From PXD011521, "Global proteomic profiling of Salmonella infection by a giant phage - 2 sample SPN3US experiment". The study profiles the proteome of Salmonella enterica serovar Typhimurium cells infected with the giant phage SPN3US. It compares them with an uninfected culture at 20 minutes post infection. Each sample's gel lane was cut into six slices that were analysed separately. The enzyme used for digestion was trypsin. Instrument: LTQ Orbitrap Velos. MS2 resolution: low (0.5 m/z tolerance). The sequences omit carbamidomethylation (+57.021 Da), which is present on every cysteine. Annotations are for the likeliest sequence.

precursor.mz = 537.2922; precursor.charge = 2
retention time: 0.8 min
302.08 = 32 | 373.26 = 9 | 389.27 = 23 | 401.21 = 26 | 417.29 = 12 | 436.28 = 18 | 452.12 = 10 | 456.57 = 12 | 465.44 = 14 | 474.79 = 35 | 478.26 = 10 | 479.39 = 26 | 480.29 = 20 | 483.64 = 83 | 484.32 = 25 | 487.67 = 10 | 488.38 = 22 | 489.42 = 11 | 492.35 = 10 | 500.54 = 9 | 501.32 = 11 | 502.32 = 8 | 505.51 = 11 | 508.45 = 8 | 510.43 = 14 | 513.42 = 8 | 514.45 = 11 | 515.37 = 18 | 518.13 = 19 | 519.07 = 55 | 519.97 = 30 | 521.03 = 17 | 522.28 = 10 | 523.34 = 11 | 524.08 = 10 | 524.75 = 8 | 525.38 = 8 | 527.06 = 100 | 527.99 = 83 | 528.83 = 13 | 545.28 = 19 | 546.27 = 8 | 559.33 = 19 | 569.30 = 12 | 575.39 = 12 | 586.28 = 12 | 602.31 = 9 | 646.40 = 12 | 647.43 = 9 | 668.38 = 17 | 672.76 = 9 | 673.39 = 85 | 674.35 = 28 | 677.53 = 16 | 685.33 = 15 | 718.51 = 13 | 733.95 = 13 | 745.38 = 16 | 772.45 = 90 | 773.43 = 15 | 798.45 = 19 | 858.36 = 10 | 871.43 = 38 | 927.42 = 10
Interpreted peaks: b3 302.08, y3 389.27, b4 401.21, y8++ 436.28, y4 488.38, y5 559.33, b6-NH3 569.30, b6 586.28, y6 673.39, y6 iso1 674.35, b7 685.33, y7 772.45, y7 iso1 773.43, b8 798.45, y8 871.43, b9 927.42
Hits:
1. SDVVNAVLEK [firm, 99%]
Modifications: none
Explained intensity: 34%
Bond coverage: 8 of 9
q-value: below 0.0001
Neutral mass: 1072.570 Da
Stretches of unproven order: S1-D2